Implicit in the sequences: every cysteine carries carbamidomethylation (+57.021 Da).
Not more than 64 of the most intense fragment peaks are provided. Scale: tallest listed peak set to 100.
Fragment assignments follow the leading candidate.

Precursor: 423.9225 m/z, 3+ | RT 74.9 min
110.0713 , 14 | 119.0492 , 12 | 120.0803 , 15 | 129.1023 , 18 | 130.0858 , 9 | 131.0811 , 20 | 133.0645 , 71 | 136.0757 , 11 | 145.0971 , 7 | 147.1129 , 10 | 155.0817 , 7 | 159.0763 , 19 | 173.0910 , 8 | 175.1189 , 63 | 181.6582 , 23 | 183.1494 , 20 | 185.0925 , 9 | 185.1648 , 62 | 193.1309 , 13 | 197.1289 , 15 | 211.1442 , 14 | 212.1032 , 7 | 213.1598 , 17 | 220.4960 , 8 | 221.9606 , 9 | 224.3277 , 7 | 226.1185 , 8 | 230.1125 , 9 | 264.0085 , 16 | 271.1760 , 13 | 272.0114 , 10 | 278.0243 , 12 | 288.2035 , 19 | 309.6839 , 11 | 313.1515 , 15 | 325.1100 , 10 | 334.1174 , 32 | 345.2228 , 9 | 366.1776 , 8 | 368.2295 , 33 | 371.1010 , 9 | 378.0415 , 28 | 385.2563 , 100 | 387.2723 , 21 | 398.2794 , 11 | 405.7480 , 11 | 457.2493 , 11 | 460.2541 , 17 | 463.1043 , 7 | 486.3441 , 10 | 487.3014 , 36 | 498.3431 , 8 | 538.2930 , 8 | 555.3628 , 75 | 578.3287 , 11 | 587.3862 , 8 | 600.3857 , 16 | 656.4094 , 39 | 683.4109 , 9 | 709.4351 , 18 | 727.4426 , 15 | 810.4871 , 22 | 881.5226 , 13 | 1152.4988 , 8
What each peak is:
- int. SA-CO, 131.0811
- int. AT-CO, 145.0971
- int. AT-H2O, 155.0817
- int. SA, 159.0763
- int. AT, 173.0910
- y1, 175.1189
- int. LP-CO, 183.1494
- a2, 185.1648
- y3 2+, 193.1309
- int. LP, 211.1442
- int. SAA-H2O, 212.1032
- b2, 213.1598
- int. SAA, 230.1125
- y2-NH3, 271.1760
- y2, 288.2035
- y3-NH3, 368.2295
- y3, 385.2563
- y8-H2O 2+, 405.7480
- y4, 498.3431
- y5, 555.3628
- y6, 656.4094
- y7-H2O, 709.4351
- y7, 727.4426
- y8-H2O, 810.4871
- y9-H2O, 881.5226
Ranking:
* LVSAATATGLPLR | 99%
PTMs: none | Formula: C56H100N16O17 | Precursor mass error: +0.3 ppm | Explained intensity: 53% | Cleavages seen: 8 of 12 | Observed mass: 1268.746 Da

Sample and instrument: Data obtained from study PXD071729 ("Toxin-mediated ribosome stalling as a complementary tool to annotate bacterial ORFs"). Sample from Mycobacterium tuberculosis H37Rv. The peptides result from digestion with trypsin. Instrument used: Orbitrap Eclipse.